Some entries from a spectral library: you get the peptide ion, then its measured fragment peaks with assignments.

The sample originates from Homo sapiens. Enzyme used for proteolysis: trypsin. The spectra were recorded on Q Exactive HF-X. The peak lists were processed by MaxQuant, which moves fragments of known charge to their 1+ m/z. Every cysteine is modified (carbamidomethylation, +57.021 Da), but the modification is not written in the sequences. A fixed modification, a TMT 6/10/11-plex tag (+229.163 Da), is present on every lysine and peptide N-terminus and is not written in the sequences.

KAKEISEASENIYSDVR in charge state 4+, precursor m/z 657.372
102.0551; 5.62 immonium E
110.0715; 8.23
136.0760; 20.37 immonium Y
169.1339; 4.87
175.1194; 16.38 y1+
230.1708; 30.40 whole tag
274.1881; 78.12 y2+
317.2032; 5.63
376.2767; 5.49
473.2932; 12.21
476.2474; 10.40 y4+
535.2759; 7.21
544.3305; 42.75
629.4245; 6.83 b5++
631.3993; 7.42
632.4033; 8.24
639.3110; 26.66 y5+
752.3952; 5.45 y6+
866.4393; 6.99 y7+
1116.7734; 6.72 a4+
1144.7682; 18.01 b4+
1155.6113; 8.76
1158.6180; 12.90
1257.8527; 5.08 b5+
1313.7408; 100.00 prec++
1344.8851; 11.57 b6+
1445.9330; 21.04 a7+
1473.9292; 46.85 b7+
1516.9692; 7.06 a8+
1544.9653; 32.01 b8+
1604.0035; 11.00 a9+
1613.9872; 16.49 b9-H2O+
1631.9979; 28.12 b9+
1733.0476; 11.33 a10+
1743.0308; 11.88 b10-H2O+
1761.0406; 33.08 b10+
1830.0640; 4.86
1857.0673; 7.39 b11-H2O+
1875.0835; 46.00 b11+
2589.4436; 4.79
P(correct): 0.99

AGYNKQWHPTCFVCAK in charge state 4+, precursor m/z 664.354
110.0715; 50.20 immonium H
159.0921; 16.92 immonium W
185.1291; 14.25
201.0876; 23.36
215.0668; 12.47
230.1710; 78.81 whole tag
341.1288; 16.80 internal PTC-H2O
359.1392; 13.94 internal PTC
376.2768; 85.01 y1+
385.1727; 18.92
447.3140; 45.61 y2+
505.3195; 58.59
607.3452; 86.04 y3+
615.3683; 24.55
615.4047; 25.44
620.3474; 52.05
686.4050; 14.34
691.3849; 79.44
706.4140; 30.81 y4+
790.4529; 31.45
798.4405; 13.48
853.4831; 17.63 y5+
855.4915; 13.73
868.4743; 12.08
887.4890; 19.29
920.4999; 13.99
991.5348; 12.68
992.5955; 24.51 b5+
1000.5724; 19.91
1013.5128; 12.27 y6+
1071.6115; 13.06
1092.6597; 28.27 a6+
1120.6547; 100.00 b6+
1211.6139; 14.07 y8+
1278.7395; 65.87 a7+
1306.7346; 78.12 b7+
1327.7911; 32.59
1415.7988; 77.05 a8+
1443.7944; 84.42 b8+
1623.8846; 21.26 b10-H2O+
P(correct): 0.99

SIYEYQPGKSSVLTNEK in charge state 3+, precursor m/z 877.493
136.0760; 6.85 immonium Y
173.1500; 4.94
230.1708; 55.91 whole tag
289.2080; 5.55 a1+
317.2030; 22.83 b1+
376.2766; 16.56 y1+
402.2923; 8.51 a2+
430.2873; 17.99 b2+
505.3196; 5.83 y2+
593.3511; 11.24 b3+
619.3627; 7.26 y3+
694.3992; 5.25 a4+
720.4113; 11.55 y4+
722.3941; 25.29 b4+
833.4952; 10.90 y5+
857.4624; 4.26 a5+
885.4538; 13.85 b5+
902.4853; 5.35
985.5206; 5.65 a6+
1013.5169; 20.95 b6+
1019.5966; 6.16 y7+
1106.6293; 9.12 y8+
1461.8389; 15.26
1496.8553; 3.85 a9+
1524.8511; 8.59 b9+
1611.8824; 4.05 b10+
1617.9620; 45.24 y11+
1698.9159; 8.31 b11+
1728.9983; 4.81 y12-NH3+
1753.9698; 3.71
1797.9836; 6.57 b12+
1909.0819; 6.79 y13+
1912.0684; 4.57
2201.1919; 6.82 y15+
2402.3118; 4.44
2456.3250; 10.46
2473.3452; 13.39
2475.3499; 30.76
2613.4558; 11.41
2630.4724; 100.00 prec+
P(correct): 0.99